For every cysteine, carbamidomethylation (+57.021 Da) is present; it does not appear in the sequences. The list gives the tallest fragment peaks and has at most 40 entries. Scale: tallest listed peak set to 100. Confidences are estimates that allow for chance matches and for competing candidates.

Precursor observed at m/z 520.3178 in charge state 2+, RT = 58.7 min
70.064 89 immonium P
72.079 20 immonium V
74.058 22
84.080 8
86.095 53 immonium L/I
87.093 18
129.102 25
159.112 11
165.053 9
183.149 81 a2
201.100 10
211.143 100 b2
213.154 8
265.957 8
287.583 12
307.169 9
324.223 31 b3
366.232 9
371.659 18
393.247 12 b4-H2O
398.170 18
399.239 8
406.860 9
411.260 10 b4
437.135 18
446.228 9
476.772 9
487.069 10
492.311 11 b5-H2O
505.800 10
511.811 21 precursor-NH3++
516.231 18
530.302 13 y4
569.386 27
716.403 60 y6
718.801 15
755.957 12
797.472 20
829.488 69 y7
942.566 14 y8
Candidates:
1) PILSVQNLR [confident, 99%]
Modified residues: none | Mass error: +2.4 ppm | Matched intensity: 62% | Source protein: Nickel import system ATP-binding protein NikD (oppD2, I3R0P3) | Location: 10-18 | Organism: Haloferax mediterranei | Residues whose order the peaks leave open: Q6-R9

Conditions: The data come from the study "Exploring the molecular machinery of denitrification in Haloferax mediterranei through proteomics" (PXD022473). The specimen is from Haloferax mediterranei ATCC 33500. Membrane pellet solubilised with Triton X-100, enriched by DEAE-Sepharose then Q-Sepharose; TCA precipitation, reduction, alkylation, trypsin in-solution digestion, C18 desalting; Agilent 1290 LC with AdvanceBio peptide mapping column, 6550 QTOF, positive ESI, Auto MS/MS top 20. Proteins were proteolysed with trypsin. Ions fragmented via CID.